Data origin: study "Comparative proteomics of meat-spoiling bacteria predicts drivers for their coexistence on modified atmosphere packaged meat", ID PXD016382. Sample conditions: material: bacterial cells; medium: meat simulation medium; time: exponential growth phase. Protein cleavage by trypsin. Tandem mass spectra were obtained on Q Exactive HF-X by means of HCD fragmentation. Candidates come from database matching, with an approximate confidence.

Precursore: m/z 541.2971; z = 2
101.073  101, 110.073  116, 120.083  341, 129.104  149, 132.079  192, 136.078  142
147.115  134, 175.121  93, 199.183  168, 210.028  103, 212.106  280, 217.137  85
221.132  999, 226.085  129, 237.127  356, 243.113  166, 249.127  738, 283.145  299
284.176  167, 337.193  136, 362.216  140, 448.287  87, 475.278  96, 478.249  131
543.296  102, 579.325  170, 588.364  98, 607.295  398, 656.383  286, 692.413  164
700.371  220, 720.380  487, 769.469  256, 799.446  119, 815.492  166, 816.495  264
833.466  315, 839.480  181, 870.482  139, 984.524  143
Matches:
1) PNAVTLSDHK	0.95
Precursor error: +21.5 ppm
Explained intensity: 22%
Bond coverage: 6 of 9
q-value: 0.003
Protein: Thiol peroxidase (tpx, A0A291KH58)
Species: Brochothrix thermosphacta
Measured neutral mass: 1080.580 Da
Cleavage: one end was not made by the enzyme
What each peak is: 147.115 [y1+]; 284.176 [y2+]; 700.371 [y6+]; 799.446 [y7+]; 870.482 [y8+]; 984.524 [y9+]; 212.106 [b2+]; 283.145 [b3+]; 129.104 [y1-H2O+]; 579.325 [b6-NH3+]; 110.073 [immonium H]
Probable second peptide in the scan: TFIIEVM[+15.9949]GR, charge 2, m/z 541.29; its peaks: 175.121 [y1+]; 249.127 [b2+]; 362.216 [b3+]; 478.249 [y4+]; 607.295 [y5+]; 720.380 [y6+]; 833.466 [y7+]